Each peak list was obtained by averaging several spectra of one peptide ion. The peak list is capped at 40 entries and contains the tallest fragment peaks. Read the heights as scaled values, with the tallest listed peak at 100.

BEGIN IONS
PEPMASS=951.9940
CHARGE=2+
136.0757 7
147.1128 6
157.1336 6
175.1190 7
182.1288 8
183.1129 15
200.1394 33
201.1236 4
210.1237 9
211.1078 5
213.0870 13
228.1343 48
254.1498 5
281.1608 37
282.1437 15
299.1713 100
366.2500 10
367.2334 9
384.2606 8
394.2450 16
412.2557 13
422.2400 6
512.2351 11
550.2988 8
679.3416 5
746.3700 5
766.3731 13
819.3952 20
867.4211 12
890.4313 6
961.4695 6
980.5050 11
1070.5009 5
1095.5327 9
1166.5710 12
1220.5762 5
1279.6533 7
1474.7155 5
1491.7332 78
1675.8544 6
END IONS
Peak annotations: 147.1128 -> y1; 422.2400 -> y3; 550.2988 -> y4; 679.3416 -> y5; 766.3731 -> y6; 867.4211 -> y7; 980.5050 -> y8; 1095.5327 -> y9; 1166.5710 -> y10; 1279.6533 -> y11; 1491.7332 -> y13; 746.3700 -> y13(2+); 1675.8544 -> y15; 228.1343 -> b2; 299.1713 -> b3; 412.2557 -> b4; 1474.7155 -> y13-NH3; 210.1237 -> b2-H2O; 211.1078 -> b2-NH3; 281.1608 -> b3-H2O; 282.1437 -> b3-NH3; 394.2450 -> b4-H2O; 200.1394 -> a2; 384.2606 -> a4; 213.0870 -> int PD; 512.2351 -> int PDIAD
Candidate: QVAIPDIADLTSEQFQK
P(correct): 99%
Elemental formula: C84H135N21O29 | Calculated mass: 1901.9735 Da | Matched intensity: 81% | Bond coverage: 13 of 16 | Source protein: Uncharacterized oxidoreductase YghA (yghA, P0AG84) | Location: 139-155 | Species: Escherichia coli | Stretches of unproven order: Q1-V2, P5-D6, F15-Q16

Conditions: Sample from Escherichia coli. The fragmentation method was HCD.